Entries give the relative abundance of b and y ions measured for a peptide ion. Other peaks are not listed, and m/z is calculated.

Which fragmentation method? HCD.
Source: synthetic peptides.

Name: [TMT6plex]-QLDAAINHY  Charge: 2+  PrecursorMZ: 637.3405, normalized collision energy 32
[319.140,48] "y2";
[358.229,14] "b1";
[433.183,18] "y3";
[471.313,8] "b2";
[546.267,3] "y4";
[546.804,18] "b8^2+";
[586.340,47] "b3";
[617.304,2] "y5";
[657.377,38] "b4";
[688.341,6] "y6";
[728.414,100] "b5";
[841.498,54] "b6";
[916.452,2] "y8";
[955.541,84] "b7"

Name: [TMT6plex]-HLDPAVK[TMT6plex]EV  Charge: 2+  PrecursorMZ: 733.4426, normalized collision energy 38
[367.229,42] "b1";
[480.313,19] "b2";
[595.340,100] "b3";
[604.387,25] "y3";
[610.382,5] "b7^2+";
[674.903,11] "b8^2+";
[703.455,9] "y4";
[763.430,5] "b5";
[862.498,5] "b6";
[871.545,96] "y6";
[986.572,14] "y7";
[1099.656,9] "y8"

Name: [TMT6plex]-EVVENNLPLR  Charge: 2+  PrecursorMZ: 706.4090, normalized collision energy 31
[175.119,93] "y1";
[359.213,72] "b1";
[385.256,36] "y3";
[458.281,48] "b2";
[498.340,16] "y4";
[557.350,44] "b3";
[612.383,26] "y5";
[686.392,54] "b4";
[726.426,46] "y6";
[800.435,34] "b5";
[855.468,33] "y7";
[914.478,100] "b6";
[954.537,59] "y8";
[1027.562,100] "b7";
[1053.605,66] "y9";
[1124.615,7] "b8";
[1237.699,43] "b9"

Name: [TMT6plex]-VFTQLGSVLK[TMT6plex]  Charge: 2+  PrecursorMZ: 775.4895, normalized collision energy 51
[329.239,100] "b1";
[376.276,33] "y1";
[476.307,45] "b2";
[489.360,18] "y2";
[577.355,27] "b3";
[588.428,4] "y3";
[675.460,3] "y4";
[705.413,21] "b4";
[732.482,4] "y5";
[818.497,5] "b5";
[845.566,1] "y6";
[875.519,7] "b6";
[962.551,3] "b7"

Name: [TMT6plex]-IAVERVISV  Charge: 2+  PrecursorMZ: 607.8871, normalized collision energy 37
[118.086,9] "y1";
[205.118,47] "y2";
[318.202,2] "y3";
[343.254,68] "b1";
[399.755,100] "b5^2+";
[414.291,41] "b2";
[449.290,25] "b6^2+";
[505.832,38] "b7^2+";
[513.360,61] "b3";
[549.348,43] "b8^2+";
[573.372,32] "y5";
[642.402,35] "b4";
[702.414,11] "y6";
[801.483,16] "y7";
[872.520,87] "y8";
[897.572,3] "b6"

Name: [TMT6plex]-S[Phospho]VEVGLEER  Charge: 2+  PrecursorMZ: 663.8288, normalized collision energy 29
[175.119,62] "y1";
[304.162,100] "y2";
[397.169,34] "b1";
[433.204,7] "y3";
[496.237,3] "b2";
[546.288,5] "y4";
[603.310,34] "y5";
[625.280,26] "b3";
[702.378,33] "y6";
[724.348,20] "b4";
[781.369,11] "b5";
[831.421,15] "y7";
[894.453,12] "b6";
[930.489,21] "y8";
[1023.496,18] "b7";
[1152.539,6] "b8"

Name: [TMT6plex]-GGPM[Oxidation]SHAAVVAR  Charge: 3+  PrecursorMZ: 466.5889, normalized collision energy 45
[175.119,49] "y1";
[246.156,9] "y2";
[287.192,12] "b1";
[344.213,100] "b2";
[345.224,22] "y3";
[362.217,9] "y7^2+";
[406.700,9] "b6^2+";
[441.266,13] "b3";
[442.218,6] "b7^2+";
[444.293,17] "y4";
[477.737,3] "b8^2+";
[515.330,52] "y5";
[586.367,68] "y6";
[588.301,12] "b4";
[675.333,9] "b5";
[723.426,9] "y7";
[810.458,6] "y8"

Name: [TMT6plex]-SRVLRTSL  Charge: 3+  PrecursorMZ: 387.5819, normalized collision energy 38
[132.102,78] "y1";
[219.134,38] "y2";
[237.155,96] "b2^2+";
[286.690,20] "b3^2+";
[317.202,40] "b1";
[343.232,53] "b4^2+";
[421.282,8] "b5^2+";
[422.772,12] "y7^2+";
[471.806,13] "b6^2+";
[476.283,100] "y4";
[572.372,22] "b3";
[589.367,79] "y5";
[685.456,11] "b4";
[688.435,38] "y6"

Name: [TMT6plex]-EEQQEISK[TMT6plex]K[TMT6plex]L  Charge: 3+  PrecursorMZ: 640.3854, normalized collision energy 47
[359.213,100] "b1";
[423.812,3] "y3^2+";
[467.328,12] "y4^2+";
[488.255,78] "b2";
[489.360,44] "y2";
[523.871,9] "y5^2+";
[616.314,50] "b3";
[652.421,5] "y7^2+";
[715.898,3] "b8^2+";
[744.373,38] "b4";
[780.972,6] "y9^2+";
[846.618,4] "y3";
[873.415,56] "b5";
[933.650,14] "y4";
[986.499,19] "b6";
[1046.734,4] "y5";
[1073.531,11] "b7";
[1175.776,3] "y6";
[1303.835,2] "y7"

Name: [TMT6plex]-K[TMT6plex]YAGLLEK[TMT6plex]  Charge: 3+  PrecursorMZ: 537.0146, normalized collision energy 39
[294.218,44] "b1^2+";
[309.705,2] "y3^2+";
[375.749,47] "b2^2+";
[376.276,71] "y1";
[411.268,58] "b3^2+";
[439.779,100] "b4^2+";
[496.321,84] "b5^2+";
[505.318,67] "y2";
[552.863,45] "b6^2+";
[587.428,14] "b1";
[617.384,31] "b7^2+";
[618.402,54] "y3";
[731.486,9] "y4";
[788.508,31] "y5";
[821.529,6] "b3";
[859.545,17] "y6";
[878.550,11] "b4";
[991.634,13] "b5";
[1022.608,14] "y7";
[1104.718,5] "b6";
[1233.761,4] "b7"

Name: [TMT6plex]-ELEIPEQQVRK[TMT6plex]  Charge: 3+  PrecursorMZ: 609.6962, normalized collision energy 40
[266.692,1] "y2^2+";
[316.226,2] "y3^2+";
[359.213,37] "b1";
[376.276,27] "y1";
[380.256,2] "y4^2+";
[444.285,27] "y5^2+";
[472.297,22] "b2";
[532.377,2] "y2";
[557.333,26] "y7^2+";
[601.339,100] "b3";
[613.875,13] "y8^2+";
[631.445,2] "y3";
[678.396,6] "y9^2+";
[714.424,56] "b4";
[734.938,11] "y10^2+";
[759.504,2] "y4";
[811.476,2] "b5";
[887.562,5] "y5";
[940.519,13] "b6";
[1016.605,3] "y6";
[1068.578,4] "b7";
[1113.658,45] "y7";
[1196.636,2] "b8";
[1226.742,5] "y8";
[1295.704,2] "b9";
[1355.784,3] "y9";
[1468.869,2] "y10"

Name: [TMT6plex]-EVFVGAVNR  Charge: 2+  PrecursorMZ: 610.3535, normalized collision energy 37
[175.119,88] "y1";
[289.162,12] "y2";
[359.213,100] "b1";
[388.230,5] "y3";
[458.281,63] "b2";
[516.289,17] "y5";
[605.350,98] "b3";
[615.357,23] "y6";
[704.418,38] "b4";
[761.440,97] "b5";
[762.426,89] "y7";
[832.477,88] "b6";
[861.494,58] "y8";
[931.545,20] "b7"